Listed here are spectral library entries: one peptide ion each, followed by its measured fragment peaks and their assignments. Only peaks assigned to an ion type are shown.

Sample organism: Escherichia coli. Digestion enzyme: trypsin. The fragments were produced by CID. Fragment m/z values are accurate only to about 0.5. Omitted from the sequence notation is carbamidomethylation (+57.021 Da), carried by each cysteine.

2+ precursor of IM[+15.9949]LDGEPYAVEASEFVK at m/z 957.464
489.16 5 b4
611.27 9 y11-H2O^2
657.16 7 b6-H2O
675.19 23 b6
676.06 5 b6 13C
680.19 4 y6
809.22 16 y7
810.23 5 y7 13C
827.35 6 y15^2
900.93 5 y16^2
908.39 9 y8
935.31 9 b8
948.47 8 precursor-H2O^2
979.33 8 y9
1006.36 5 b9
1105.38 10 b10
1234.42 4 b11
1235.52 4 b11 13C
1239.49 100 y11
1240.47 31 y11 13C
1425.60 6 y13
1426.53 4 y13 13C
1540.49 6 y14
1653.60 9 y15
1654.66 4 y15 13C
Confidence in the match: 99%

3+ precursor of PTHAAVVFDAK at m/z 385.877
199.06 9 b2
218.14 23 y2
239.60 11 b5^2
289.15 12 b6^2
338.52 12 b7^2
339.77 21 y6^2
380.07 100 precursor-H2O^3
469.72 51 b9^2
478.13 11 b5
480.11 20 y4
577.23 20 b6
579.19 19 y5
678.26 9 y6
Confidence in the match: 98%